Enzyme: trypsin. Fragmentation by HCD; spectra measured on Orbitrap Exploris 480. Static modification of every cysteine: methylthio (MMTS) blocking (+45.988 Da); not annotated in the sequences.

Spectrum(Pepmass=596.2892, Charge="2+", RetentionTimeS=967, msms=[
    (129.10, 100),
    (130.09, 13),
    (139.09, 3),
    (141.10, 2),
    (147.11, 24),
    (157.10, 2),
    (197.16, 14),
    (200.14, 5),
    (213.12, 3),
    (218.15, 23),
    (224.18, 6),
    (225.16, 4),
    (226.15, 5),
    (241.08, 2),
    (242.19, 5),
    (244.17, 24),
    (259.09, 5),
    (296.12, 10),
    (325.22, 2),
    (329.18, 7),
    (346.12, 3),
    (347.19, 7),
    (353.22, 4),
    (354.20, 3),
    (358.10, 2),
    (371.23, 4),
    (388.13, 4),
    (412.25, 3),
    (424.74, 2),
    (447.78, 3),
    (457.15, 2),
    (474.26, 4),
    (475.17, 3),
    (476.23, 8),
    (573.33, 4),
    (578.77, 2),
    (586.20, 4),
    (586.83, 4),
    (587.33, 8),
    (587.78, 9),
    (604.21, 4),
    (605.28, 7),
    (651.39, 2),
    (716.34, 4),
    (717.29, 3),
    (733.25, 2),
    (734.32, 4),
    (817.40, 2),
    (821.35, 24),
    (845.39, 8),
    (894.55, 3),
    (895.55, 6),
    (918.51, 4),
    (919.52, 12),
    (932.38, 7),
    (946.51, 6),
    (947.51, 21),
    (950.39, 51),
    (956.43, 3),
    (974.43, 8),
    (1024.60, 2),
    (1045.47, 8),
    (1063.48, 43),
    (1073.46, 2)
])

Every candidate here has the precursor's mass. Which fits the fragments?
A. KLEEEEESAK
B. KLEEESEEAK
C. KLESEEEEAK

Option C.

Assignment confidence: near certain, 99%
Explained peaks: 129.10 (y1-H2O), 130.09 (y1-NH3), 147.11 (y1), 200.14 (y2-H2O), 218.15 (y2), 224.18 (b2-H2O), 225.16 (b2-NH3), 241.08 (int EE-H2O), 242.19 (b2), 259.09 (int EE), 329.18 (y3-H2O), 346.12 (int ESE), 347.19 (y3), 353.22 (b3-H2O), 354.20 (b3-NH3), 371.23 (b3), 388.13 (int EEE), 475.17 (int ESEE), 476.23 (y4), 587.78 (parent-NH3++), 605.28 (y5), 716.34 (b6), 717.29 (y6-NH3), 734.32 (y6), 817.40 (a7), 821.35 (y7), 845.39 (b7), 932.38 (y8-H2O), 950.39 (y8), 956.43 (b8-H2O), 974.43 (b8), 1045.47 (b9), 1063.48 (y9)